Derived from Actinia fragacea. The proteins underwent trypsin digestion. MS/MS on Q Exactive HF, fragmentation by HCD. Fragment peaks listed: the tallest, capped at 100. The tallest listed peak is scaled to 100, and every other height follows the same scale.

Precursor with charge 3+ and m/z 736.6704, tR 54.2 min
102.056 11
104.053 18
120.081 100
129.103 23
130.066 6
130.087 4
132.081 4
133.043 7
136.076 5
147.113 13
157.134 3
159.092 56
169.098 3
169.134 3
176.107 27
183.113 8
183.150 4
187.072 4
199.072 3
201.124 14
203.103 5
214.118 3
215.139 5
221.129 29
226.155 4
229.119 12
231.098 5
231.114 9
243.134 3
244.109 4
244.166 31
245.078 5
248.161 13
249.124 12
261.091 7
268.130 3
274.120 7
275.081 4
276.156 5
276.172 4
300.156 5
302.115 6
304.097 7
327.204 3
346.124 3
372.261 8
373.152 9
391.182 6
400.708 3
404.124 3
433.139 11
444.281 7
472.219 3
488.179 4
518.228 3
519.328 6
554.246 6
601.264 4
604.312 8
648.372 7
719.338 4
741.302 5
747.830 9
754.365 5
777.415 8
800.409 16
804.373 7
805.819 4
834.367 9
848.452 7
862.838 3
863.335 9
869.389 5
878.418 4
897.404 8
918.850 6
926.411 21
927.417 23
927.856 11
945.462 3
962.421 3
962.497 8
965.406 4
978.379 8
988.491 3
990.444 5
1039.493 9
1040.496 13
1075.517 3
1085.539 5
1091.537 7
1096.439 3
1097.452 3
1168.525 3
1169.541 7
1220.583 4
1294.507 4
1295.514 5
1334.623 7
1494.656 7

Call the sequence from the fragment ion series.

Precursor m/z 736.6704 at 3+ works out to 2206.989 Da neutral mass.

The y-ion series, read from the C-terminus, with a start of 19.018 (water plus a proton):
y1 147.113: +128.095 = K
y2 244.166: +97.053 = P
y3 372.261: +128.095 = K
y4 519.328: +147.067 = F
y5 648.372: +129.044 = E
y6 777.415: +129.043 = E
y7 848.452: +71.037 = A
y8 962.497: +114.045 = N
y9 1091.537: +129.040 = E
y10 1220.583: +129.046 = E
y11 1334.623: +114.040 = N
y12 1494.656: +160.033 = C(+57.02)
The last y ion falls 713.34 short of MH+, which corresponds to a gap that this step does not resolve

b-ion series, N-terminus onward, starting at 1.007 (a proton):
b2 229.119: +228.112 = a mass that would fit D + L/I, or E + V, or M + P
b4 472.219: +243.100 = a mass that would fit D + Q, or E + N, or G + W
b5 601.264: +129.045 = E

b 601.264 plus y 1494.656 differs from the neutral mass plus two protons by 113.08 = L/I

That gives [228.112][243.100]ELC[Carbamidomethyl]NEENAEEFKPK; these steps do not settle the rest. Leu and Ile weigh the same, so both are written L.

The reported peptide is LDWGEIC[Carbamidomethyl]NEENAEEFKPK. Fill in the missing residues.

The gap of 228.112 is LD, calculated 228.111.
The gap of 243.100 is WG, calculated 243.101.
Calculated mass 2206.984 Da; observed 2206.989 Da.

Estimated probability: 0.99
Interpreted peaks: 102.056 [imm. E] | 120.081 [imm. F] | 129.103 [y1-H2O] | 130.087 [y1-NH3] | 133.043 [imm. C(cam)] | 147.113 [y1] | 159.092 [imm. W] | 201.124 [a2] | 226.155 [y2-H2O] | 229.119 [b2] | 244.166 [y2] | 300.156 [int. GEI] | 372.261 [y3] | 373.152 [int. WGE] | 404.124 [int. C[Carbamidomethyl]NE] | 472.219 [b4] | 488.179 [int. DWGE] | 519.328 [y4] | 601.264 [b5] | 648.372 [y5] | 747.830 [y12^2] | 777.415 [y6] | 804.373 [y13^2] | 848.452 [y7] | 897.404 [y15^2] | 945.462 [y8-NH3] | 962.497 [y8] | 990.444 [y16^2] | 1091.537 [y9] | 1220.583 [y10] | 1334.623 [y11] | 1494.656 [y12]